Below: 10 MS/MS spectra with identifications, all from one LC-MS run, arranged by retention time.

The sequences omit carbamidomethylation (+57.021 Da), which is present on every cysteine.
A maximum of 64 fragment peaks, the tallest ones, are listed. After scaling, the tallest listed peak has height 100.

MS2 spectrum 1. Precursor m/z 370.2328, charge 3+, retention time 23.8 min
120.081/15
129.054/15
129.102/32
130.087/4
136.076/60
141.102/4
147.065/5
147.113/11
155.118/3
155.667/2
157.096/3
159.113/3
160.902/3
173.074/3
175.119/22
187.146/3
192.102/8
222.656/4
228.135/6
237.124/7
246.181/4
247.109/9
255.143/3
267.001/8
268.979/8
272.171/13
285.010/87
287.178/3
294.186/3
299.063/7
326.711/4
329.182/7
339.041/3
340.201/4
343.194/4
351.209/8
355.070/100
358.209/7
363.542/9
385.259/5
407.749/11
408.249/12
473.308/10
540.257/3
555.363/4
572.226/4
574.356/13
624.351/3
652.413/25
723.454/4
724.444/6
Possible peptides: {"VGTKAPGIIPR": "very high"}
Molecular formula: C50H89N15O13 | Cleavages seen: 7 of 10
Marked peaks:
129.102  a2
652.413  y6
175.119  y1
272.171  y2
358.209  internal-GTKA
724.444  b8
385.259  y3
326.711  y6++
723.454  y7
555.363  y5
255.143  y2-NH3
157.096  b2

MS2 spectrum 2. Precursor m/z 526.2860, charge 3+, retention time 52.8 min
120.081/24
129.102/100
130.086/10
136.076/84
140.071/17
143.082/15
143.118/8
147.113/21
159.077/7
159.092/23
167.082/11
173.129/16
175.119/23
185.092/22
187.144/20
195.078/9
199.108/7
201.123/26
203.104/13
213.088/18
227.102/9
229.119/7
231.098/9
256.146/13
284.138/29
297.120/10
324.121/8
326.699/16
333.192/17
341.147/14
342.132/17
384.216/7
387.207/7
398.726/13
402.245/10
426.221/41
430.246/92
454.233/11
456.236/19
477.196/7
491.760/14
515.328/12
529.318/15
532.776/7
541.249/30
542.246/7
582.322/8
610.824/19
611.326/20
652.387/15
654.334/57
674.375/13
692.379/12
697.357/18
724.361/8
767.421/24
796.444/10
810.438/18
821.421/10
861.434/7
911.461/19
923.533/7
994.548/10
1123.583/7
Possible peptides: {"DLKPENLLLDHNR": "very high"}
Molecular formula: C68H113N21O22 | Cleavages seen: 10 of 12
Marked peaks:
654.334  y5
426.221  y3
541.249  y4
201.123  a2
767.421  y6
175.119  y1
611.326  y10++ 13C
610.824  y10++
810.438  b7
697.357  b6
341.147  internal-PEN
454.233  internal-PENL
994.548  y8
1123.583  y9
923.533  b8
384.216  y6++
229.119  b2

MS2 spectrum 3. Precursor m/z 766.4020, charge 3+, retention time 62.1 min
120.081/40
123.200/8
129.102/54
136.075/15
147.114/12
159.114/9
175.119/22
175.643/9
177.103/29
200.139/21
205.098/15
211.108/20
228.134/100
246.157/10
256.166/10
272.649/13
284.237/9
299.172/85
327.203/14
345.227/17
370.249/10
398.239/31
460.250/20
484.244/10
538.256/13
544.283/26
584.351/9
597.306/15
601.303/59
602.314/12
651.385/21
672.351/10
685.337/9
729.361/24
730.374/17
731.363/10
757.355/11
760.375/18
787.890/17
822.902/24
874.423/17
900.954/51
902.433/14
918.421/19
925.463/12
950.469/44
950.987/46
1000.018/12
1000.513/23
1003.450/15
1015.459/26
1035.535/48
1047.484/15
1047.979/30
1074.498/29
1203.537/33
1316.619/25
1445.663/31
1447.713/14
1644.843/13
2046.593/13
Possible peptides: {"VQAVVGVAKELEAENYHDVAR": "very high"}
Molecular formula: C100H161N29O33 | Cleavages seen: 17 of 20
Marked peaks:
228.134  b2
299.172  b3
900.954  y16++
1035.535  y19++
1203.537  y10
1445.663  y12
398.239  b4
1074.498  y9
1316.619  y11
822.902  y14++
1000.513  y18++ 13C
175.119  y1
200.139  a2
211.108  b2-NH3
460.250  y4
760.375  y6
874.423  y7
345.227  y3
597.306  y5
1003.450  y8
136.075  imm Y
327.203  internal-AVVG
1000.018  y18++
246.157  y2
256.166  internal-VVG

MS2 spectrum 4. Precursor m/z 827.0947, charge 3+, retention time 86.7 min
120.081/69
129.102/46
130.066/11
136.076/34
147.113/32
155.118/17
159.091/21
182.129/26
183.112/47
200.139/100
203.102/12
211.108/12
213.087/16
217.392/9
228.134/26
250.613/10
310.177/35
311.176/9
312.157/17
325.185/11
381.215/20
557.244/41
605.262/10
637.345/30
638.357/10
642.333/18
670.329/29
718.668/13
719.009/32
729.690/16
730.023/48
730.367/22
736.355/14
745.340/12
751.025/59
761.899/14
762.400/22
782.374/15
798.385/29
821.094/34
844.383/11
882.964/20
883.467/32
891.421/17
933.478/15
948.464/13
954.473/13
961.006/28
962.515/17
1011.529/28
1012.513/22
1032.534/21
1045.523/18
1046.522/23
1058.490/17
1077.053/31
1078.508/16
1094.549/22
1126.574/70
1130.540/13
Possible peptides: {"QVTETGVELSNEERNLLSVAYK": "high"}
Molecular formula: C106H175N29O39 | Cleavages seen: 8 of 21
Marked peaks:
200.139  a2
1126.574  y20++
129.102  y1-H2O
310.177  y2
821.094  p-H2O+++
136.076  imm Y
147.113  y1
883.467  y15++ 13C
1077.053  b20-NH3++
1011.529  y18++
961.006  y17++
228.134  b2
762.400  y13++ 13C
882.964  y15++
381.215  y3
312.157  b3-NH3
761.899  y13++
948.464  b17-NH3++
211.108  b2-NH3
311.176  b3-H2O

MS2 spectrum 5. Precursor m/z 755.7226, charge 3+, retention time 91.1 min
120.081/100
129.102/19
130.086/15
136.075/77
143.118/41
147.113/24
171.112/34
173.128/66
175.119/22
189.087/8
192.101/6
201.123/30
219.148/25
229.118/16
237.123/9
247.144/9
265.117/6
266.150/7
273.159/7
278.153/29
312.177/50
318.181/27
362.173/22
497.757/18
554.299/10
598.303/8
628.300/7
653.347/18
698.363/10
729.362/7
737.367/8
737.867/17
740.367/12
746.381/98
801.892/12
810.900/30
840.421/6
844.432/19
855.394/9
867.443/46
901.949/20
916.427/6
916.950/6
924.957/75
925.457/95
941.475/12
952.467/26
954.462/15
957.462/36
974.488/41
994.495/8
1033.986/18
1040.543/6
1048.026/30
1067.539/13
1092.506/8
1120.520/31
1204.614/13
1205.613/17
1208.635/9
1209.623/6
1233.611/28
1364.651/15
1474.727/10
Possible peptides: {"AVFVDLEPSVVDEVRNGTYR": "high"}
Molecular formula: C100H157N27O33 | Cleavages seen: 8 of 19
Marked peaks:
120.081  imm F
746.381  y13++
925.457  y16++ 13C
136.075  imm Y
924.957  y16++
867.443  y15++
974.488  y17++
143.118  a2
171.112  b2
1048.026  y18++
810.900  y14++
201.123  internal-DL-CO
318.181  b3
219.148  internal-VF-CO
362.173  internal-FVD
175.119  y1
497.757  y8++
737.867  y13-NH3++
229.118  internal-DL
801.892  y14-H2O++
1474.727  y13-NH3
247.144  internal-VF
237.123  internal-TY-CO
1092.506  y9-NH3
265.117  internal-TY

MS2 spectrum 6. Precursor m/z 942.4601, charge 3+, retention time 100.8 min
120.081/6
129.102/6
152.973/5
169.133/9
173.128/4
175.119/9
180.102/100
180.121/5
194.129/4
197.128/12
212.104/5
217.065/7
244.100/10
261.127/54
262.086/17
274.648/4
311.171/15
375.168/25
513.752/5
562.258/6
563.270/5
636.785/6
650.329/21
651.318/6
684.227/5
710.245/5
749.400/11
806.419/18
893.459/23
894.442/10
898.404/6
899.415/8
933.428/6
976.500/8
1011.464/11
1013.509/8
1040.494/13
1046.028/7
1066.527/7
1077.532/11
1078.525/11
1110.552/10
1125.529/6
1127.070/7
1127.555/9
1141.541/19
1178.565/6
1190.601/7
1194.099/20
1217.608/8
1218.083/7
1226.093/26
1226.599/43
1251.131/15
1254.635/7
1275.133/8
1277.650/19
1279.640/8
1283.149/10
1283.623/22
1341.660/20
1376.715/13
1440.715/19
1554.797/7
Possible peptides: {"LM(+15.99)NPTYGDLNHLVSLTM(+15.99)SGVTTCLR": "very high"}
Molecular formula: C119H197N33O40S3 | Cleavages seen: 14 of 24
Marked peaks:
261.127  b2
1226.599  y22++ 13C
1226.093  y22++
375.168  b3
893.459  y8
650.329  y5
1341.660  y12
1141.541  y10
1277.650  y12-CH4SO
1440.715  y13
806.419  y7
1251.131  y23-CH4SO++
311.171  b3-CH4SO
1040.494  y9
197.128  b2-CH4SO
749.400  y6
894.442  y16-NH3++
1283.149  y23++
175.119  y1
1217.608  y22-NH3++
1254.635  y11
1127.070  y20++
636.785  b11++
562.258  y10-H2O++

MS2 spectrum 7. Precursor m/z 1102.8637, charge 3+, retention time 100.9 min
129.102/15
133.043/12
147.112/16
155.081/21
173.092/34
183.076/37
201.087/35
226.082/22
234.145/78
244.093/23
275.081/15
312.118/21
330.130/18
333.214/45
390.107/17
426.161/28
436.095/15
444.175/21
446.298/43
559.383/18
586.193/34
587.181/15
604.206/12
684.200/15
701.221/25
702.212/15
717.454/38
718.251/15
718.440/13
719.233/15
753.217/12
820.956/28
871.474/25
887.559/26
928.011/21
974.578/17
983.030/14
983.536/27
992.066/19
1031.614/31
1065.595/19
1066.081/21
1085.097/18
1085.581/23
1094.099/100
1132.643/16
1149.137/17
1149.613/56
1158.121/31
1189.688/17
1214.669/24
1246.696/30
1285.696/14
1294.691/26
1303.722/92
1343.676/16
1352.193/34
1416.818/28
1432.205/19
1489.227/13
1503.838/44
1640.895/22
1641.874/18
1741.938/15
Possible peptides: {"EAENCDCLQGFQLTHSLGGGTGSGLGTLLVSK": "very high"}
Molecular formula: C138H224N40O50S2 | Cleavages seen: 28 of 31
Marked peaks:
1094.099  y23++
1303.722  y15
234.145  y2
1149.613  y24-NH3++
333.214  y3
1503.838  y17
446.298  y4
717.454  y7
183.076  b2-H2O
201.087  b2
1352.193  y27++
173.092  a2
586.193  b5-H2O
1031.614  y11
1158.121  y24++
1246.696  y14
820.956  y18++
1416.818  y16
426.161  b4-H2O
983.536  y21-NH3++
1294.691  y26++
887.559  y9
871.474  y19++
701.221  b6-H2O
1214.669  y25++
1085.581  y23-NH3++
244.093  internal-EN
226.082  internal-EN-H2O
1640.895  y18
928.011  y20++
312.118  b3-H2O
444.175  b4
992.066  y21++
1065.595  y22++
1432.205  y28++
559.383  y5
330.130  b3
1085.097  y23-H2O++
390.107  internal-NCD
974.578  y10
1189.688  y13
1149.137  y24-H2O++
147.112  y1
1132.643  y12
1343.676  y27-NH3++
1741.938  y19
587.181  b5-NH3
719.233  b6
436.095  internal-CDC
129.102  y1-H2O
275.081  internal-NC
702.212  b6-NH3
1285.696  y15-H2O
983.030  y21-H2O++
1489.227  y29++
133.043  imm C(cam)
604.206  b5

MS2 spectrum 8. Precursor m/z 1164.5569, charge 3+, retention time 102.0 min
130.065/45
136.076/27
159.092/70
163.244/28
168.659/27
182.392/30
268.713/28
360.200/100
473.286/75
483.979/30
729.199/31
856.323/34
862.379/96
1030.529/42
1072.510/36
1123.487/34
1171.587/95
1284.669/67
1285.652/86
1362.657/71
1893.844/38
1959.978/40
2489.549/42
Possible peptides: {"LYDEGHFPLVIWQTGSGTQSNMNTNEVIANR": "high"}
Molecular formula: C152H231N43O50S | Cleavages seen: 8 of 30
Marked peaks:
360.200  y3
862.379  b7
1171.587  b10
473.286  y4
1362.657  y12
159.092  imm W
1284.669  b11
1030.529  y9
1072.510  b9
136.076  imm Y

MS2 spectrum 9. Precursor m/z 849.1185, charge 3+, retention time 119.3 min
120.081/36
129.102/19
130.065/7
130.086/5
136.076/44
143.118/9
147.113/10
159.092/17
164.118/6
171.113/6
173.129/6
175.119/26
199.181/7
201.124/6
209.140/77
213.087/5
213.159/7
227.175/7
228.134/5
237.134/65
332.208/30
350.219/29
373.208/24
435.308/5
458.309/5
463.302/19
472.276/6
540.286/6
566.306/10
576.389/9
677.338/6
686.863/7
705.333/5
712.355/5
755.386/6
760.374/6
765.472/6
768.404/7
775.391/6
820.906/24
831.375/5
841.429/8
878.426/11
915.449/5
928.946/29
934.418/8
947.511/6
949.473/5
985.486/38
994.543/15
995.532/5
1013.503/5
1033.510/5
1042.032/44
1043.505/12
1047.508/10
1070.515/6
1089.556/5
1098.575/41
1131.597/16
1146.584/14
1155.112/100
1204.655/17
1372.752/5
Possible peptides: {"HVLIILTDMSSYAEALREVSAAR": "high"}
Molecular formula: C111H185N31O35S | Cleavages seen: 10 of 22
Marked peaks:
1155.112  y21++
209.140  a2
237.134  b2
1042.032  y19++
136.076  imm Y
1098.575  y20++
985.486  y18++
332.208  b3-H2O
928.946  y17++
350.219  b3
175.119  y1
820.906  y15++
463.302  b4
1204.655  y22++
878.426  y16++
576.389  b5
227.175  internal-LI
213.159  internal-VL
199.181  internal-LI-CO
755.386  y14++
1089.556  y20-H2O++
435.308  a4
1033.510  y19-NH3++

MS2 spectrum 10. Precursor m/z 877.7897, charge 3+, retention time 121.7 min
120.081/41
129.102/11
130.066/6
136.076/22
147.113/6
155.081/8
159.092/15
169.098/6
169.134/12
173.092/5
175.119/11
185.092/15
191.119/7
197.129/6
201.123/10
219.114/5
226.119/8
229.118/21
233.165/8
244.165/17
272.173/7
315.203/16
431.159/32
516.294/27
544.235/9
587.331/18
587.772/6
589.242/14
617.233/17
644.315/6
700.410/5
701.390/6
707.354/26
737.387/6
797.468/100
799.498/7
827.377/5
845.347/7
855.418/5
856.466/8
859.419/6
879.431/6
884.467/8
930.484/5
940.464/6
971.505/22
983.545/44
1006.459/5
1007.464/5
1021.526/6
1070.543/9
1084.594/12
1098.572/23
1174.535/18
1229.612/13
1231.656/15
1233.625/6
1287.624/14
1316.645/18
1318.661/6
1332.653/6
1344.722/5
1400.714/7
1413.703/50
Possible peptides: {"AFEEAEKNSPAIIFIDEIDAIAPK": "high"}
Molecular formula: C120H187N27O39 | Cleavages seen: 11 of 23
Marked peaks:
120.081  imm F
971.505  y9
1174.535  b11
244.165  y2
315.203  y3
1231.656  y11
1287.624  b12
1084.594  y10
129.102  y1-H2O
856.466  y8
1400.714  b13
191.119  a2
587.772  b11++
879.431  b16-H2O++
147.113  y1
644.315  b12++
1344.722  y12
219.114  b2
1007.464  b9 13C
1006.459  b9

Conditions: Proteins were cut into peptides with trypsin. Spectra were acquired on Q Exactive HF.